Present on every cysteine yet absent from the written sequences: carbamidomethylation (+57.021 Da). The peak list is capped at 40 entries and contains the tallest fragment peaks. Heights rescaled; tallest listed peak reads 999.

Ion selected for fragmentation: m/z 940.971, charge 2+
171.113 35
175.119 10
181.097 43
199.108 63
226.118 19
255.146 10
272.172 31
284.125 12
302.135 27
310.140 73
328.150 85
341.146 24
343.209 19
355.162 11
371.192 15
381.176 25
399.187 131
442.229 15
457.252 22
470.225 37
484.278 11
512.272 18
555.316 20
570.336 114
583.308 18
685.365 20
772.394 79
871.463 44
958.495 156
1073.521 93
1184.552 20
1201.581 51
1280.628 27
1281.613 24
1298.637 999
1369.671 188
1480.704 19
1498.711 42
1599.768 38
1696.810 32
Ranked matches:
  IAPTEAPQDSVSDLNAPR, secure, 99%
Modified residues: none; Formula: C79H129N23O30; Intensity explained: 96%; Bonds covered: 16 of 17; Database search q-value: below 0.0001; Neutral mass: 1879.927 Da; Residues the ladder does not order: I1-A2
Matched peaks:
ion	m/z
int. PT-CO	171.113
y1+	175.119
int. PT-H2O	181.097
int. PT	199.108
int. PQ	226.118
y2-NH3+	255.146
y2+	272.172
int. TEA-H2O	284.125
int. TEA	302.135
int. PTE-H2O	310.140
int. PTE	328.150
int. PQD	341.146
y3+	343.209
int. APTE	399.187
y4+	457.252
a5+	484.278
b5+	512.272
a6+	555.316
y5+	570.336
b6+	583.308
y6+	685.365
y7+	772.394
y8+	871.463
y9+	958.495
y10+	1073.521
y11-NH3+	1184.552
y11+	1201.581
y12-H2O+	1280.628
y12-NH3+	1281.613
y12+	1298.637
y13+	1369.671
y14-H2O+	1480.704
y14+	1498.711
y15+	1599.768
y16+	1696.810

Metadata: Biological source: Schistosoma mansoni. The sample: material: esophageal fragment; time: adult, 45 days after mouse infection. The proteins underwent trypsin digestion.